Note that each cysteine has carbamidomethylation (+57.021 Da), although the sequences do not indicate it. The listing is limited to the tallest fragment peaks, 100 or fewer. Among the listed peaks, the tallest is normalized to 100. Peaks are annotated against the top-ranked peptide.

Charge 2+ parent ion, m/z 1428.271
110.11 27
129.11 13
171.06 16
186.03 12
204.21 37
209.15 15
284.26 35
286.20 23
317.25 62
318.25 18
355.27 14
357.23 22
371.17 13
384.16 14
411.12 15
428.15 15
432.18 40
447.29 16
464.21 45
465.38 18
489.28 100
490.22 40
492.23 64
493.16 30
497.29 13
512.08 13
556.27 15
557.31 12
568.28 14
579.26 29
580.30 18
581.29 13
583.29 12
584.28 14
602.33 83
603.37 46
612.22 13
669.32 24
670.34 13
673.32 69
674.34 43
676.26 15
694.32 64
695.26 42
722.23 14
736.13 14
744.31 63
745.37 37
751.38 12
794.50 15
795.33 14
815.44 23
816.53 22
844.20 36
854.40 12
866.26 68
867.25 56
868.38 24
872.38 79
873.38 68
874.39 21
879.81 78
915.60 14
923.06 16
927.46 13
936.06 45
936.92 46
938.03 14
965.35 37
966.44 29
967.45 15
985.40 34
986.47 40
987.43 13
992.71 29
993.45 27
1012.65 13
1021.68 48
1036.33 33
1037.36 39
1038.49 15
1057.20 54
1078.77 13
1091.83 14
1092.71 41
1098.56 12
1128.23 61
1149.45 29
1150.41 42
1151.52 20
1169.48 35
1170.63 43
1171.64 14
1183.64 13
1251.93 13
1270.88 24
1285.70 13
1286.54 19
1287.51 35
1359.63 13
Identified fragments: 204.21 y(2) +GK | 317.25 y(3) +I | 432.18 y(4) +D | 489.28 y(5) +G | 602.33 y(6) +L | 673.32 y(7) +A | 744.31 y(8) +A | 815.44 y(9) +A | 872.38 y(10) +G | 985.40 y(11) +L | 1098.56 y(12) +L | 171.06 b(2) +GL | 284.26 b(3) +L | 355.27 b(4) +A | 492.23 b(5) +H | 579.26 b(6) +S | 694.32 b(7) +D | 751.38 b(8) +G | 866.26 b(9) +D | 965.35 b(10) +V | 1036.33 b(11) +A | 1149.45 b(12) +L | 1286.54 b(13) +H | 936.06 b(19)^2 | 129.11 y(1)-H2O | 186.03 y(2)-H2O | 584.28 y(6)-H2O | 676.26 b(7)-H2O | 464.21 a(5) | 854.40 y(10)-H2O or y(18)^2 | 110.11 immonium H | 490.22 y(5) M+1 | 745.37 y(8) M+1
Peptide candidates:
- GLLAHSDGDVALHALTDALLGAAALGDIGK, confident
Modifications: none | Elemental formula: C125H207N35O41 | Monoisotopic mass: 2854.5189 Da | Intensity explained: 43% | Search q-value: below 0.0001 | Observed mass: 2854.527 Da

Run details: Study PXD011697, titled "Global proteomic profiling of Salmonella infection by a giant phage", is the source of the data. Organism: Salmonella phage SPN3US. Sample details: material: cells; medium: M9CA medium with glucose. Proteins were subjected to digestion with trypsin. The mass spectrometer used for acquisition was Orbitrap Fusion Lumos. Fragment m/z values are accurate only to about 0.5.